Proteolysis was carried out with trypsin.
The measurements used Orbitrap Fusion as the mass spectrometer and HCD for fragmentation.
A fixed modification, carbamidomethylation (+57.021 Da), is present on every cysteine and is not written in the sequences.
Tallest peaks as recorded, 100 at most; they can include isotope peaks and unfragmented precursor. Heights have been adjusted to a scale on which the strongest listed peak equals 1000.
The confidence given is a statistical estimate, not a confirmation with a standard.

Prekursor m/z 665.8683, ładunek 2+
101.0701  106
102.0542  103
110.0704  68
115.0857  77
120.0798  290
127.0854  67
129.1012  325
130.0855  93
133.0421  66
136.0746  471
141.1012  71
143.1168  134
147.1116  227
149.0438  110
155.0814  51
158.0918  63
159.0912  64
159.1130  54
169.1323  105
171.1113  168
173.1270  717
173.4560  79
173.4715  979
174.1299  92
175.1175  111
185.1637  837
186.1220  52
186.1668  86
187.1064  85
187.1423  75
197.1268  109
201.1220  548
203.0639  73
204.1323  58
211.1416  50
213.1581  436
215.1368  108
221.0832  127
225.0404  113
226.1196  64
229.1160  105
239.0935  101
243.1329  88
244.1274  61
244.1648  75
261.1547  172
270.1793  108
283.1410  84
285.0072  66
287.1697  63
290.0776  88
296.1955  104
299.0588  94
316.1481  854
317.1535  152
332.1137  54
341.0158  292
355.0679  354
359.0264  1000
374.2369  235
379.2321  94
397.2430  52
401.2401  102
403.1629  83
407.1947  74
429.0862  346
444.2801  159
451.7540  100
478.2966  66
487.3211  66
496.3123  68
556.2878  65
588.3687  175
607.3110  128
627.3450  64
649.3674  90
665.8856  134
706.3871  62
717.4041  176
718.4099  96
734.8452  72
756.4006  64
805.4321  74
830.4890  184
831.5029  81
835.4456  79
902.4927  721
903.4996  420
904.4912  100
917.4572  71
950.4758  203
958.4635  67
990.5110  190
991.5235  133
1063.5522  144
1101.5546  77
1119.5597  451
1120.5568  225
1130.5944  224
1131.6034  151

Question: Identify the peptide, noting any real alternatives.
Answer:
1) TVDIPVVTVMEK | 0.99

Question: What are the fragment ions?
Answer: 316.1481 b3, 902.4927 y8, 173.1270 a2, 201.1220 b2, 903.4996 y8 M+1, 129.1012 y1-H2O, 147.1116 y1, 1130.5944 y10, 317.1535 b3 M+1, 1131.6034 y10 M+1, 607.3110 y5, 296.1955 internal PVV, 102.0542 Imm-E, 451.7540 y8++, 130.0855 y1-NH3, 174.1299 a2 M+1, 407.1947 y3, 805.4321 y7, 496.3123 internal PVVTV, 627.3450 internal PVVTVM, 706.3871 y6, 397.2430 internal PVVT

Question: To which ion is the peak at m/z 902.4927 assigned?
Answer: The peak at m/z 902.4927 is assigned to y8, which represents the last 8 residues (PVVTVMEK), charge 1+.

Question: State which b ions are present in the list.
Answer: b2 and b3.

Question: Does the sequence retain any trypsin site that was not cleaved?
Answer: It has none.

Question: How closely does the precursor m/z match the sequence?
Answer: The m/z should be 665.8680 in theory, so the error is +0.5 ppm.